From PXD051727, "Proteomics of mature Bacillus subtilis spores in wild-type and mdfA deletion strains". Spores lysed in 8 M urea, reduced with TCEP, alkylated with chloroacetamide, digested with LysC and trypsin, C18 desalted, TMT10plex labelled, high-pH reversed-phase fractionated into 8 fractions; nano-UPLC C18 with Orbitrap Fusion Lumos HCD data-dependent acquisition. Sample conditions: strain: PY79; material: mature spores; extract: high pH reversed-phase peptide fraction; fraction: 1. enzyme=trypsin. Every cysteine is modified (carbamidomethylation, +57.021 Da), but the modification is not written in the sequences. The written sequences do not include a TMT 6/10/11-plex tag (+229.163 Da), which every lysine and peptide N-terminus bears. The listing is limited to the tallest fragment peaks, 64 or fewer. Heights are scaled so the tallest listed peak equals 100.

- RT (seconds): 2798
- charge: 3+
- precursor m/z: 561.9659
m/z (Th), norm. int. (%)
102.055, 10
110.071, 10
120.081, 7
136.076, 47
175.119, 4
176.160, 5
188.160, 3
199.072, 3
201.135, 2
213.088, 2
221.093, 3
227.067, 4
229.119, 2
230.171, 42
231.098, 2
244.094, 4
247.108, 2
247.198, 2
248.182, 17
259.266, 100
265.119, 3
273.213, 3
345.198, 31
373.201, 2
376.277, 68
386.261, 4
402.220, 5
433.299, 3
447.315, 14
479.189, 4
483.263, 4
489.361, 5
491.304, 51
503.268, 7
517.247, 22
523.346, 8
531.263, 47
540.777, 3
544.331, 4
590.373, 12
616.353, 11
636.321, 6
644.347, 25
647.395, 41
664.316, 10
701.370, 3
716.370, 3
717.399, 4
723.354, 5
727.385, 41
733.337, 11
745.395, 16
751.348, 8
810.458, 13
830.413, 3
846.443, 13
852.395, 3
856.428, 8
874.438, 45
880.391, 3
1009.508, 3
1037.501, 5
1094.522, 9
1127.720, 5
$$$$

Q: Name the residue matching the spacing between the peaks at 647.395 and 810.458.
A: With a residue mass of 163.063, tyrosine (Y) matches the gap of 163.063.

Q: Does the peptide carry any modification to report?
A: Yes. On the peptide: deamidation on N1.

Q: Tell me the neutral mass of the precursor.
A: 1682.876 Da = 3 × (m/z − 1.00728).

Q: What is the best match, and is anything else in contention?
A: N[+0.9840]GEITEYGVDK
Posterior probability: 0.99

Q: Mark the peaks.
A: {"y1": 376.277, "y2": 491.304, "y3": 590.373, "y4": 647.395, "y5": 810.458, "b1": 345.198, "b2": 402.220, "b3": 531.263, "b4": 644.347, "b5": 745.395, "b6": 874.438, "b7": 1037.501, "b8": 1094.522, "b5-18": 727.385, "b6-18": 856.428, "a3": 503.268, "a4": 616.353, "a5": 717.399, "a6": 846.443, "a7": 1009.508, "int TE-18": 213.088, "int YG": 221.093, "int TE": 231.098, "immonium E": 102.055, "immonium Y": 136.076, "intact tag": 230.171}

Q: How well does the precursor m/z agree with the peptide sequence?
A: Theoretical m/z = 561.9662, thus error = -0.6 ppm.

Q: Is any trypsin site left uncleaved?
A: It has none.

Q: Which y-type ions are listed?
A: y1, y2, y3, y4 and y5.